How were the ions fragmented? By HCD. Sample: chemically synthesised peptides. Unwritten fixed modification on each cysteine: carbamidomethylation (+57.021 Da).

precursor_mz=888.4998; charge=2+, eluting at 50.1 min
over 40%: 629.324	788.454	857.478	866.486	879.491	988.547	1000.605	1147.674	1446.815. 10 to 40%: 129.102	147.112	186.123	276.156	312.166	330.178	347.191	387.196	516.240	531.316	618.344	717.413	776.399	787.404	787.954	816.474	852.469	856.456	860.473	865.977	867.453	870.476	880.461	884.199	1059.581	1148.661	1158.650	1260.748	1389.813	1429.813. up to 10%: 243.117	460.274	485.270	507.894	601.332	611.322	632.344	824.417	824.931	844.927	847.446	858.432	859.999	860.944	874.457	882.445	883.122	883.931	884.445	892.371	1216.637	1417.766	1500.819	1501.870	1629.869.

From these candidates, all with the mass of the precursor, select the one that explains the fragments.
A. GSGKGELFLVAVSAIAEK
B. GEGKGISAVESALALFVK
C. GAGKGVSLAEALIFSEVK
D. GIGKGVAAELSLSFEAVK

Selected: A, GSGKGELFLVAVSAIAEK. b and y ion matches: 27 for A, 5 for B, 4 for C and 4 for D.

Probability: 0.99
Peak annotations: prec-H2O++ 879.491, y8 788.454, b7 629.324, y11 1147.674, y14 1446.815, y10 1000.605, b10 988.547, y12 1260.748, b8 776.399, y6 618.344, y3 347.191, b6 516.240, y1-H2O 129.102, b12 1158.650, y7 717.413, y16++ 816.474, y9-NH3 870.476, b4-H2O 312.166, b11 1059.581, b4 330.178, y15++ 787.954, internal GK 186.123, y1 147.112, b15 1429.813, y13 1389.813, b5 387.196, y5 531.316, y2 276.156, b17 1629.869, b16 1500.819, y17++ 859.999, y4 460.274, a7 601.332, b7-H2O 611.322